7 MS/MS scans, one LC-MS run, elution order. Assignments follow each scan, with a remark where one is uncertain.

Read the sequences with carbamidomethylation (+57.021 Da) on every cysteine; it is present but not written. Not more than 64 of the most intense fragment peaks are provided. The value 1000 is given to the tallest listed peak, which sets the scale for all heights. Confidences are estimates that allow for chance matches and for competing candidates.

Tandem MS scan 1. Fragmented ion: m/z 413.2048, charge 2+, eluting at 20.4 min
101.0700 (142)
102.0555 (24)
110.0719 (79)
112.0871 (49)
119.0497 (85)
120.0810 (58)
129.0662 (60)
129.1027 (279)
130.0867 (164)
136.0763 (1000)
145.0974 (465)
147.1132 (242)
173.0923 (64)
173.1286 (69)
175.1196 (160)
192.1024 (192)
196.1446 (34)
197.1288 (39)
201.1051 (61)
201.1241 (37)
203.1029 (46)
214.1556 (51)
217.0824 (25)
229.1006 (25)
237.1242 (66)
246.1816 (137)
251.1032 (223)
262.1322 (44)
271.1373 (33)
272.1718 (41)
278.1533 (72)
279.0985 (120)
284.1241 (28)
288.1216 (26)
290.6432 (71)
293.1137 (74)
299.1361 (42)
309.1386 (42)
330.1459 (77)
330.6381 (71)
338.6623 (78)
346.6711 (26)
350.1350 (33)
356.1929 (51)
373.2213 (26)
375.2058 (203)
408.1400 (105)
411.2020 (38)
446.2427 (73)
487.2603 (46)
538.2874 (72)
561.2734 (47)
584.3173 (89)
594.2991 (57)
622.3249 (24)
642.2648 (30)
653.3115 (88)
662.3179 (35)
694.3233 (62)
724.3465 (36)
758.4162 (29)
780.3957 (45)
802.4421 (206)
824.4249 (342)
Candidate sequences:
- TADYEVK (near certain)
Calculated monoisotopic mass: 824.3916 Da; Source protein: PPM-type phosphatase domain-containing protein (HMPREF9195_01703, A0AA87NQ92); Stretches of unproven order: Y4-E5
Ion assignments:
ion	m/z
Y immonium	136.0763
a2	145.0974
y1-H2O	129.1027
y1	147.1132
y1-NH3	130.0867
y2	246.1816
internal DYE	408.1400
y5	653.3115
y4	538.2874
b2	173.0923
y6	724.3465
internal ADY	350.1350
b3	288.1216
E immonium	102.0555
Another precursor seems to contribute: YTDAPMK [z=2] - y2 278.1533, y3 375.2058, y4 446.2427, y5 561.2734, y6 662.3179

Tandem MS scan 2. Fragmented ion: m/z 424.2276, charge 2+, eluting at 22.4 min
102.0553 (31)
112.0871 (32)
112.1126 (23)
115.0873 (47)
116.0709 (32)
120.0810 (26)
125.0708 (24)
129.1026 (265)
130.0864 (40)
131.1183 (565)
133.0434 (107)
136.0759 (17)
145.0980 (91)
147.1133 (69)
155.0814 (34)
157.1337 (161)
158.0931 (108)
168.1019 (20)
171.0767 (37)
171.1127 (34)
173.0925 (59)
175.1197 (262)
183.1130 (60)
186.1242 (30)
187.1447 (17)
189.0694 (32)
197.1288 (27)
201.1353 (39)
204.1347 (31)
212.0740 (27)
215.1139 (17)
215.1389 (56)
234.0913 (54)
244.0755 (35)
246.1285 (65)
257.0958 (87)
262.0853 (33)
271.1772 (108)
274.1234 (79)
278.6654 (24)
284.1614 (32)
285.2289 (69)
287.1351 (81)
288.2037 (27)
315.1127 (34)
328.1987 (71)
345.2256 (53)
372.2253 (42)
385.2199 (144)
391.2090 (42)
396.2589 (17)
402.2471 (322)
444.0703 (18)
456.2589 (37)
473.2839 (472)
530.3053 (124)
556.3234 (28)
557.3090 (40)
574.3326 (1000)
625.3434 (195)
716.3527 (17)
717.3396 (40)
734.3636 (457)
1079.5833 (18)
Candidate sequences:
- LCTAGGIR (near certain)
Calculated monoisotopic mass: 846.4382 Da; Source protein: Sulphur transport domain-containing protein (HMPREF9195_00915, A0AA87NQR3); Stretches of unproven order: none
Ion assignments:
ion	m/z
y6	574.3326
y5	473.2839
y7	734.3636
y4	402.2471
y1	175.1197
y4-NH3	385.2199
y1-NH3	158.0931
y2-NH3	271.1772
C(cam) immonium	133.0434
internal TA-CO	145.0980
internal TAGG	287.1351
b2	274.1234
y3-NH3	328.1987
a2	246.1285
internal TA	173.0925
internal CT-CO	234.0913
y3	345.2256
y6-NH3	557.3090
y7-NH3	717.3396
y5-NH3	456.2589
internal CT-H2O	244.0755
internal TA-H2O	155.0814
internal GI	171.1127
internal CT	262.0853
R-NH3 immonium	112.0871
y6-H2O	556.3234
y2	288.2037
y6-H2O²⁺	278.6654
y7-H2O	716.3527

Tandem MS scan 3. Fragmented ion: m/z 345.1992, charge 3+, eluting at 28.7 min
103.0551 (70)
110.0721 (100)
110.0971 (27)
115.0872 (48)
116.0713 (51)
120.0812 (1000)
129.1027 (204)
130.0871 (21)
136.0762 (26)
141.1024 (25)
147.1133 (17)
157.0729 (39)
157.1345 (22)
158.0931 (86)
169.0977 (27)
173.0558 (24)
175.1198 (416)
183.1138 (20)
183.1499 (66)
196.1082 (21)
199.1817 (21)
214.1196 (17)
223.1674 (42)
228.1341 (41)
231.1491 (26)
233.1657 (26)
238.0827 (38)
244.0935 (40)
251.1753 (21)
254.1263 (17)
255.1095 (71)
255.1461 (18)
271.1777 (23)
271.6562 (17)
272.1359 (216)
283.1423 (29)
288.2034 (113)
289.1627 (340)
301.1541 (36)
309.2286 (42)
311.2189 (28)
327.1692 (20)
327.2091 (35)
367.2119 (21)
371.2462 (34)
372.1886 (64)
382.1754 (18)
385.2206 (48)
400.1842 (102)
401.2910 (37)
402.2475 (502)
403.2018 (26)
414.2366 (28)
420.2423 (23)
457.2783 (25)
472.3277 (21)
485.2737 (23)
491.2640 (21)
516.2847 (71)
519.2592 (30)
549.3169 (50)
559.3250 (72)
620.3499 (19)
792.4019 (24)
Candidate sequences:
- IKGDAFLNR (near certain)
Calculated monoisotopic mass: 1032.5716 Da; Source protein: Tetratricopeptide repeat protein (HMPREF9195_01450, A0AA87TER6); Stretches of unproven order: I1-K2, G3-D4
Ion assignments:
ion	m/z
F immonium	120.0812
y3	402.2475
y1	175.1198
y2	289.1627
y2-NH3	272.1359
y1-NH3	158.0931
internal KGDA	372.1886
y4	549.3169
y3-NH3	385.2206
internal LN	228.1341
internal GDA	244.0935
internal KGD	301.1541
b4	414.2366
a5	457.2783
b3-H2O²⁺	141.1024
internal GD	173.0558
y7	792.4019
b5	485.2737
y5	620.3499

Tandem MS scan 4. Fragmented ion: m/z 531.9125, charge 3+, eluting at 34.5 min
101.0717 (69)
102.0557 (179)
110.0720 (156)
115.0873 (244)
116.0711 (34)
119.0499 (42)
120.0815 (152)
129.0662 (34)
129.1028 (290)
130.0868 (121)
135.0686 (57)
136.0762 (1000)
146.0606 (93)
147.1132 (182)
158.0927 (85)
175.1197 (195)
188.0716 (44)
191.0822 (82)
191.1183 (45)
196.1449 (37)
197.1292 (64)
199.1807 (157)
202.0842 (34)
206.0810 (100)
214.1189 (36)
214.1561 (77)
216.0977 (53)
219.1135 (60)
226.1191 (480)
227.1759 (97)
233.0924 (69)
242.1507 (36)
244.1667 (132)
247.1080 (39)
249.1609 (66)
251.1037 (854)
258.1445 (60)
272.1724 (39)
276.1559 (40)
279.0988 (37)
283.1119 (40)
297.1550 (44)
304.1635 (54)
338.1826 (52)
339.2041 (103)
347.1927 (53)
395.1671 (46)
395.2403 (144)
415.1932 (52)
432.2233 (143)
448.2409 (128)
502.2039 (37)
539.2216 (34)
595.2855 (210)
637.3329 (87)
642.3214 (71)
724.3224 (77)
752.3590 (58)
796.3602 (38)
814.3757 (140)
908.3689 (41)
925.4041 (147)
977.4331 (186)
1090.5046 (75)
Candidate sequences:
- DYPQLYGDGHTAEK (near certain)
Calculated monoisotopic mass: 1592.7107 Da; Stretches of unproven order: D1-Y2, P3-L5, G7-D8, G9-H10
Ion assignments:
ion	m/z
Y immonium	136.0762
a2	251.1037
internal PQ	226.1191
y1-H2O	129.1028
y9	977.4331
y1	147.1132
E immonium	102.0557
H immonium	110.0720
y8	814.3757
y4	448.2409
y1-NH3	130.0868
internal PQL	339.2041
internal QL-CO	214.1561
y6	642.3214
Q immonium	101.0717
y2-H2O	258.1445
y3	347.1927
y2	276.1559
y8-H2O	796.3602
b2	279.0988
internal QL	242.1507
Another precursor seems to contribute: ILVNTESNEYQER [z=3] - y1 175.1197, b2 227.1759, y2 304.1635, y3 432.2233, y4 595.2855, y5 724.3224, y7 925.4041

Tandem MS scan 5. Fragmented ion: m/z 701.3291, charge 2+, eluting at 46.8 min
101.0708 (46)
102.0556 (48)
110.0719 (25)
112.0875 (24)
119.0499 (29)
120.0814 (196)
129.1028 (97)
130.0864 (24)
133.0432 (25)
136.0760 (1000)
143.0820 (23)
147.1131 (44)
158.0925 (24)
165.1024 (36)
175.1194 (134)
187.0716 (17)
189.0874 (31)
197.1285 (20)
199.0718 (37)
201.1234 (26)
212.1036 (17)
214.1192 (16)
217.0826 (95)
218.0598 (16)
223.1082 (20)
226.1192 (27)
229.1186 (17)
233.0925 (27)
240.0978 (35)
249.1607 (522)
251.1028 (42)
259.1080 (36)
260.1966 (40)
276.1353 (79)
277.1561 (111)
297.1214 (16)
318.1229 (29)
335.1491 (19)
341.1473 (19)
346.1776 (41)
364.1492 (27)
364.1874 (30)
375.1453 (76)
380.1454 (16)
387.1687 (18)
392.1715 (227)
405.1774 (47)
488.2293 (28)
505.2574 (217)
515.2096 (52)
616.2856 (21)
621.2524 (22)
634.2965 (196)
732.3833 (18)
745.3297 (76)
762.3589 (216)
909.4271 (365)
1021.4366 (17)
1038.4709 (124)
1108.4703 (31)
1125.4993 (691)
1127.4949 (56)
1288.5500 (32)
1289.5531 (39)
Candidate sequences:
- LYSEFQEIGCR (near certain)
Calculated monoisotopic mass: 1400.6395 Da; Source protein: Alkyl hydroperoxide reductase C (HMPREF9195_01666, A0AA87TEP1); Stretches of unproven order: L1-Y2
Ion assignments:
ion	m/z
Y immonium	136.0760
y9	1125.4993
a2	249.1607
y7	909.4271
y3	392.1715
y4	505.2574
y6	762.3589
F immonium	120.0814
y5	634.2965
y1	175.1194
y8	1038.4709
b2	277.1561
internal SE	217.0826
internal FQ	276.1353
y3-NH3	375.1453
y6-NH3	745.3297
E immonium	102.0556
internal EFQ	405.1774
Q immonium	101.0708
internal YS	251.1028
b3-H2O	346.1776
internal SE-H2O	199.0718
y9-NH3	1108.4703
internal SE-CO	189.0874
b3	364.1874
y2-NH3	318.1229
y4-NH3	488.2293
internal YS-H2O	233.0925
internal SEF	364.1492
C(cam) immonium	133.0432
y1-NH3	158.0925
R-NH3 immonium	112.0875
y5-H2O	616.2856
internal YS-CO	223.1082
y2	335.1491
internal EFQ-H2O	387.1687
y8-NH3	1021.4366
internal YSE	380.1454
internal GC	218.0598

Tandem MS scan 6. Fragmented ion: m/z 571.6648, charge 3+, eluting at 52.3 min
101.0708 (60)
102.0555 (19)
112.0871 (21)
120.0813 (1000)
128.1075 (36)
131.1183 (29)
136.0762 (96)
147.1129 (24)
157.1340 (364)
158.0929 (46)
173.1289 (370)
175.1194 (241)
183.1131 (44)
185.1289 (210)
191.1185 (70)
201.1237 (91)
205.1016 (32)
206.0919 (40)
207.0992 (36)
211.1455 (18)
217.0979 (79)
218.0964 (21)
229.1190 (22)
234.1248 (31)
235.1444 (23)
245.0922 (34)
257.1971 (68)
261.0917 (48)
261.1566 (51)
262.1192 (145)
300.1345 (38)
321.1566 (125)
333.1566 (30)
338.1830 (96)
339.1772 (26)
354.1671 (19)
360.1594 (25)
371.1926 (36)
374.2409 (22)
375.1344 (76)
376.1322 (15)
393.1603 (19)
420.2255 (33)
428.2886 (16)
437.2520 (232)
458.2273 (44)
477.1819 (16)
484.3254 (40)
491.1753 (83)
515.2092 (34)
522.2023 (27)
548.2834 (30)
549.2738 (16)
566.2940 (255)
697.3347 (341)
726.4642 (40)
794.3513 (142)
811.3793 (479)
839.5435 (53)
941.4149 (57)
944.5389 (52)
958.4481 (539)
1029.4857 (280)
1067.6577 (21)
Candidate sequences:
- ICSITADILNKPLVR (likely)
- ISCITADILNKPLVR (long shot)
Two adjacent residues could be the other way round.
Ion assignments, taking the likeliest candidate:
ion	m/z
y1	175.1194
y7	839.5435
y1-NH3	158.0929
y4	484.3254
y6	726.4642
a3	333.1566
R-NH3 immonium	112.0871
y9	1067.6577
Another precursor seems to contribute: LAFNMEVYR [z=2] - b2 185.1289, y2 338.1830, y3 437.2520, y4 566.2940, y5 697.3347, y6 811.3793, y7 958.4481, y8 1029.4857

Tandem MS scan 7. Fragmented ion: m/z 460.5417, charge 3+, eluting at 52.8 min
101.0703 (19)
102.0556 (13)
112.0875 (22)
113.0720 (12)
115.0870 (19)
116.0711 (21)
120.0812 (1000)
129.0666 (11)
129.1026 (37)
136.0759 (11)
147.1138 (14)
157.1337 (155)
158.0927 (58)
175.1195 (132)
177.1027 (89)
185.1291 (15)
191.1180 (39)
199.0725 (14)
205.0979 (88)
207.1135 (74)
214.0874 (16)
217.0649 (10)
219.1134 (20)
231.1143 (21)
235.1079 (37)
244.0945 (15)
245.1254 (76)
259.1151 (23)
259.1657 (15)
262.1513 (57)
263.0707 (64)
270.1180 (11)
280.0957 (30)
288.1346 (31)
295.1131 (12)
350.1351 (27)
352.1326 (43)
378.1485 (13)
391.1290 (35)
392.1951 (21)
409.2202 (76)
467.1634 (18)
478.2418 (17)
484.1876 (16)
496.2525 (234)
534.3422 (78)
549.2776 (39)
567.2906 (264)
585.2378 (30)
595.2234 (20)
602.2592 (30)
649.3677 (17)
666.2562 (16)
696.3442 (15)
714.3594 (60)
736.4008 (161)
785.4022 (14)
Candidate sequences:
- GFM[+15.9949]DQAFASFSR (near certain)
Calculated monoisotopic mass: 1378.5976 Da; Source protein: Cytoplasmic filament protein A (HMPREF9195_01618, A0AA87TEN0); Stretches of unproven order: G1-F2
Ion assignments:
ion	m/z
F immonium	120.0812
y5	567.2906
y4	496.2525
y1	175.1195
a2	177.1027
b2	205.0979
y2-NH3	245.1254
y3	409.2202
internal SF-CO	207.1135
internal M[+15.9949]D	263.0707
y6	714.3594
y1-NH3	158.0927
y2	262.1513
b3	352.1326
y5-H2O	549.2776
internal AF-CO	191.1180
internal SF	235.1079
internal M[+15.9949]DQ	391.1290
b3-CH4SO	288.1346
b6-CH4SO	602.2592
R-NH3 immonium	112.0875
y3-NH3	392.1951
b5	595.2234
internal AF	219.1134
Q immonium	101.0703
b4	467.1634
y4-H2O	478.2418
b6	666.2562
internal DQ	244.0945
y6-H2O	696.3442
y7	785.4022
internal FM[+15.9949]	295.1131

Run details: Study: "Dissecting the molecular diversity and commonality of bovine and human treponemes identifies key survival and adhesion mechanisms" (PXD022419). The sample: material: cell pellet. Protease: trypsin. The instrument in this experiment was Q Exactive.